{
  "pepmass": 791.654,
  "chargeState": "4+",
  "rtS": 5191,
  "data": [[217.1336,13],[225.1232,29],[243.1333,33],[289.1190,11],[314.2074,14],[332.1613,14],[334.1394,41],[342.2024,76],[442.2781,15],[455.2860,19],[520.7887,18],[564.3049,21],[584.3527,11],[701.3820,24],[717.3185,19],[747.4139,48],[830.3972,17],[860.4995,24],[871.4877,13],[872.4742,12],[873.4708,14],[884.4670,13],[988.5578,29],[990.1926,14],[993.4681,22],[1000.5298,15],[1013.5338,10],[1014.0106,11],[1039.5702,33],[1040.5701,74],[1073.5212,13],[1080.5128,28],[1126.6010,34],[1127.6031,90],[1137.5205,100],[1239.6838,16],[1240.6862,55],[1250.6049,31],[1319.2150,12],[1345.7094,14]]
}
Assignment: no confident match
Neutral mass: 3162.587 Da

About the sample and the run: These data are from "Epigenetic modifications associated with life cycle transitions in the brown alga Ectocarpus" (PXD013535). The sample was prepared from Ectocarpus siliculosus. Conditions of this sample: strain: Ec32; material: histones from isolated nuclei; extract: acid-extracted histones, SDS-PAGE gel band, protease digest. Digestion enzyme: trypsin. Data were collected with HCD fragmentation on Q Exactive HF-X.